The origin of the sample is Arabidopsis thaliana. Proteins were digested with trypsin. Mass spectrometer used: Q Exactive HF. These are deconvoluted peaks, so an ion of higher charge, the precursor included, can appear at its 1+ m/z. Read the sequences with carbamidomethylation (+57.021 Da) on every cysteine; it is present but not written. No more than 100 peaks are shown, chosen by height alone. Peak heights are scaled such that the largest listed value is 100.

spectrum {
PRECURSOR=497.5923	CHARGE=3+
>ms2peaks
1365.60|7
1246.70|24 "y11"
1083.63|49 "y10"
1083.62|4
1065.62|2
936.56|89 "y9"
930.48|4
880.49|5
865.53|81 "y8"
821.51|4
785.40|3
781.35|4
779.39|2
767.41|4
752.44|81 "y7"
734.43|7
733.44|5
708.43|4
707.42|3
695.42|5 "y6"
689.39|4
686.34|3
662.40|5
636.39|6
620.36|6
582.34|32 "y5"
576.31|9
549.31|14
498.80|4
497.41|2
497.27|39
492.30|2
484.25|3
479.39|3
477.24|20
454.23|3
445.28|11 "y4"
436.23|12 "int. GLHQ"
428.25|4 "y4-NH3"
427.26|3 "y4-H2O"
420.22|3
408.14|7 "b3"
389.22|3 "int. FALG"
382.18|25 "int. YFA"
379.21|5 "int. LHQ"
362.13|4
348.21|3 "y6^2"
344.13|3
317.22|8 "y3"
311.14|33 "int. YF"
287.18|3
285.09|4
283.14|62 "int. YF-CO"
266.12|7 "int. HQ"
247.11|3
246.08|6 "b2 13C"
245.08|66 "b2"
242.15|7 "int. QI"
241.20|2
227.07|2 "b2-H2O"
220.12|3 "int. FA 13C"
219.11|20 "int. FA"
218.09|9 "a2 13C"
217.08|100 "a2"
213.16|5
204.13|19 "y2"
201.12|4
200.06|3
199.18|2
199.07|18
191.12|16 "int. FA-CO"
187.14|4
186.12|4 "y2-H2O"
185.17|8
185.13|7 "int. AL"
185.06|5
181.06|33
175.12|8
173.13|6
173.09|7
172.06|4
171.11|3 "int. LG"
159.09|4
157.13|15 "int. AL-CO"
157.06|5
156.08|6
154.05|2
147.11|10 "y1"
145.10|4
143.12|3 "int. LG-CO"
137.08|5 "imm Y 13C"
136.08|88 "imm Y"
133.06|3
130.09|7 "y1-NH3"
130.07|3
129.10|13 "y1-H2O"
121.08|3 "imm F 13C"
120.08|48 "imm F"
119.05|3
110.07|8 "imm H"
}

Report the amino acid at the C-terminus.
K, lysine.

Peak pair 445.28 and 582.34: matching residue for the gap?
The observed gap, 137.06, agrees with the residue mass of histidine (H), 137.06.

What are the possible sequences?
DEYFALGLHQIGK
Confidence: 99%